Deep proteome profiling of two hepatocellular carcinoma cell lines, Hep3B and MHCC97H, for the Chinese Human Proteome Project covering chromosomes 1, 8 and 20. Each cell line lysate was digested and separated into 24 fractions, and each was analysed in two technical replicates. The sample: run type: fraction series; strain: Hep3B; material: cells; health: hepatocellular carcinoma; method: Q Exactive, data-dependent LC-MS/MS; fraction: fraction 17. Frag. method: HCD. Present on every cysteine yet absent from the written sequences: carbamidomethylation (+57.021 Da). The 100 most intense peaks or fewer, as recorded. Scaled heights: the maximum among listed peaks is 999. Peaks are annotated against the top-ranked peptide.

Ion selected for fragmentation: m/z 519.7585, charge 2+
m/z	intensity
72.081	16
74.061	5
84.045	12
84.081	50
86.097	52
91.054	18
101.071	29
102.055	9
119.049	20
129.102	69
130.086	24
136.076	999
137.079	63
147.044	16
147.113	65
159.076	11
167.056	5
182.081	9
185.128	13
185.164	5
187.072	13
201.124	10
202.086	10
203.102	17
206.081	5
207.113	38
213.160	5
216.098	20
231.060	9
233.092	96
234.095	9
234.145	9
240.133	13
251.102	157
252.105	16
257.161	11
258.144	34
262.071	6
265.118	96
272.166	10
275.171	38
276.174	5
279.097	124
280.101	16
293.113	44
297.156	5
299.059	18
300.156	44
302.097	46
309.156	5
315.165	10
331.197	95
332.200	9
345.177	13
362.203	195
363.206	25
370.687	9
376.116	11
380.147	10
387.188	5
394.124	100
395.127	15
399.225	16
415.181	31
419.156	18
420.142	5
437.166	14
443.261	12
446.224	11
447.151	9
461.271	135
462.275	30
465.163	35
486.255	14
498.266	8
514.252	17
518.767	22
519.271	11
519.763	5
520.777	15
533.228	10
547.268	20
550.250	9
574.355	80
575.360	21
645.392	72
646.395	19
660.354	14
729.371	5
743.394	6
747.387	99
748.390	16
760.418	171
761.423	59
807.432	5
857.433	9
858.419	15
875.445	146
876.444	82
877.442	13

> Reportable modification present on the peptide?
No, none to report.

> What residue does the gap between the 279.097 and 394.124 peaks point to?
Spacing 115.027 -> aspartate (D), residue mass 115.027.

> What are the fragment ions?
ion	m/z
y1 +K	147.113
y2 +Q	275.171
y3 +S	362.203
y4 +V	461.271
y5 +I	574.355
y6 +A	645.392
y7 +D	760.418
y8 +D	875.445
b2 +YD	279.097
b3 +D	394.124
b4 +A	465.163
y1-H2O	129.102
y1-NH3	130.086
y2-H2O	257.161
y2-NH3	258.144
y3-NH3	345.177
y4-H2O	443.261
y7-NH3	743.394
y8-H2O	857.433
y8-NH3	858.419
b3-H2O	376.116
b4-H2O	447.151
a2	251.102
a4	437.166
int DA-CO	159.076
int AI	185.128
int IV-CO	185.164
int DA	187.072
int IV	213.160
int SQ	216.098
int DD	231.060
int VSQ-H2O	297.156
int DAI	300.156
int DDA	302.097
int VSQ	315.165
int DAIV	399.225
int DDAI	415.181
imm V	72.081
imm Q-NH3	84.045
imm K-NH3	84.081
imm L/I	86.097
imm Q	101.071
imm Y	136.076
imm Y 13C	137.079
a2 13C	252.105
y2 13C	276.174
b2 13C	280.101
y3 13C	363.206
b3 13C	395.127
y4 13C	462.275
y5 13C	575.360
y6 13C	646.395
y7 13C	761.423
y8 13C	876.444
y8 13C2	877.442

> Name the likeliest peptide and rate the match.
YDDAIVSQK (prob. 99%)